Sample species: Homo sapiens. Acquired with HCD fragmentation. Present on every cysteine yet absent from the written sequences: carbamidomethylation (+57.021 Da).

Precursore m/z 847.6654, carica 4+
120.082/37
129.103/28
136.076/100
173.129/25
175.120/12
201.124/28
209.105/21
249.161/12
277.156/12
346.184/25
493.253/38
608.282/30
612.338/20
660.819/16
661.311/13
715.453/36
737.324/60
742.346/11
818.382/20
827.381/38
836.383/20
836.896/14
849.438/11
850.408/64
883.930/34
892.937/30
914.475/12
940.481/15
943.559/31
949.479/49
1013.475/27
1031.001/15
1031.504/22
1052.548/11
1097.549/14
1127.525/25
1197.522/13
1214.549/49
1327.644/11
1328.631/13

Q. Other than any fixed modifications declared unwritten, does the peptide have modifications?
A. No.

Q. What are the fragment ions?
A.
  175.120 y1
  346.184 y4
  493.253 y5
  608.282 y6
  737.324 y7
  850.408 y8
  1013.475 y9
  1127.525 y10
  1214.549 y11
  1327.644 y12
  209.105 b2
  914.475 b8
  660.819 b12^2+
  742.346 b13^2+
  836.383 b15^2+
  892.937 b16^2+
  949.479 b17^2+
  1031.001 b18^2+
  1197.522 y11-17
  827.381 b15-18^2+
  883.930 b16-18^2+
  940.481 b17-18^2+
  173.129 int(VT-28)
  201.124 int(VT)
  249.161 int(LY-28)
  277.156 int(LY)
  120.082 F immonium
  136.076 Y immonium
  1031.504 b18^2+ isotope

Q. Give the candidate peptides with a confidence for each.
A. {"AHVDKVTYGSFDYTSLLYLSNYLEDFGGGR": "99%"}

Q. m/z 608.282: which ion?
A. m/z 608.282: y6, the last 6 residues (DFGGGR), charge 1+.